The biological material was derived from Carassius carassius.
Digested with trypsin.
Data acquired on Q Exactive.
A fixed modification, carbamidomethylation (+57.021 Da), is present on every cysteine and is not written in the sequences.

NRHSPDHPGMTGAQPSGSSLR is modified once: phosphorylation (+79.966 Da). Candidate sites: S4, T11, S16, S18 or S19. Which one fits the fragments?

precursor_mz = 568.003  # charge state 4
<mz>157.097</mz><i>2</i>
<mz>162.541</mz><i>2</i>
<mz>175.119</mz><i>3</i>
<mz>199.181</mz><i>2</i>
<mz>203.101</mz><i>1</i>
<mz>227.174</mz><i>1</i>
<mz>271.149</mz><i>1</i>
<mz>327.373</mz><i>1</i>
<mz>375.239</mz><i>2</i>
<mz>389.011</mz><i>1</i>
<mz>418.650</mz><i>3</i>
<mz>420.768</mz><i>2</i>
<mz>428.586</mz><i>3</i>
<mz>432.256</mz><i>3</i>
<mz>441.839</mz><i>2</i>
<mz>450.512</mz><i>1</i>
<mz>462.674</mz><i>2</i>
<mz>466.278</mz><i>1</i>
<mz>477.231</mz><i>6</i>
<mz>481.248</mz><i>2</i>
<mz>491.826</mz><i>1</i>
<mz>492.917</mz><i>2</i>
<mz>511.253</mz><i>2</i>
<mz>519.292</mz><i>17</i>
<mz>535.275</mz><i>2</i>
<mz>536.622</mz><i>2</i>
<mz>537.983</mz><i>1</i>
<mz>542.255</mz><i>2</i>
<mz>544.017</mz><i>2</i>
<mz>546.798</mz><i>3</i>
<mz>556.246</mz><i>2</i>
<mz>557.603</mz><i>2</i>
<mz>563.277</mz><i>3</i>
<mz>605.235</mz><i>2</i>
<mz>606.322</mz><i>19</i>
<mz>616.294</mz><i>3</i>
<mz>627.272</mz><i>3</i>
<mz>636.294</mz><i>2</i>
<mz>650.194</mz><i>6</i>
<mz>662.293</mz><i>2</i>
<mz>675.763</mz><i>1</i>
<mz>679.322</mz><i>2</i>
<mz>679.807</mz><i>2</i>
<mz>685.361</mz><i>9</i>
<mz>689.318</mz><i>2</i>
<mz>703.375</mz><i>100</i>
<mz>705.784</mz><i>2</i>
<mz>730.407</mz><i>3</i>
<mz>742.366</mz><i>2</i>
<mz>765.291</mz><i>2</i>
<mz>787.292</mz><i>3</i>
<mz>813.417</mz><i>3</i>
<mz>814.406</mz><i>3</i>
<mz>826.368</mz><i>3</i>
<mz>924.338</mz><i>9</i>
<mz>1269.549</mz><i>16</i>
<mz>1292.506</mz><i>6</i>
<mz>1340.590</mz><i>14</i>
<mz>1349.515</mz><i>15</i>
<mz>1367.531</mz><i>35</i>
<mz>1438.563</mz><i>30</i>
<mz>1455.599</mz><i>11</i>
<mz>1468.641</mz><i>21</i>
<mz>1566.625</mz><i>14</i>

The modification resides on S4; written in full, NRHS[Phospho]PDHPGMTGAQPSGSSLR. The modification must be on S4, not on T11, to fit b10++ at 605.235, b6 at 787.292 and b7 at 924.338. y7 at 703.375, b12 at 1367.531 and b13 at 1438.563: consistent with S4, not with S16. With the modification on S4 there is a fit to y7 at 703.375, b12 at 1367.531 and b13 at 1438.563; with it on S18 there is not.

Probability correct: 0.99
Fragment ions:
ion	m/z
y1	175.119
y3	375.239
y5	519.292
y6	606.322
y7	703.375
b2	271.149
b6	787.292
b7	924.338
b7++	462.674
b10++	605.235
b12	1367.531
b13	1438.563
b14	1566.625
y7-H2O	685.361
y8-H2O	813.417
y8-NH3	814.406
y13-NH3++	616.294
b4-H3PO4	477.231
b6-H3PO4	689.318
b7-H3PO4	826.368
b10-H3PO4++	556.246
b11-H2O	1292.506
b12-H3PO4	1269.549
b12-H2O	1349.515
b12-NH3++	675.763
b13-H3PO4	1340.590
b14-H3PO4	1468.641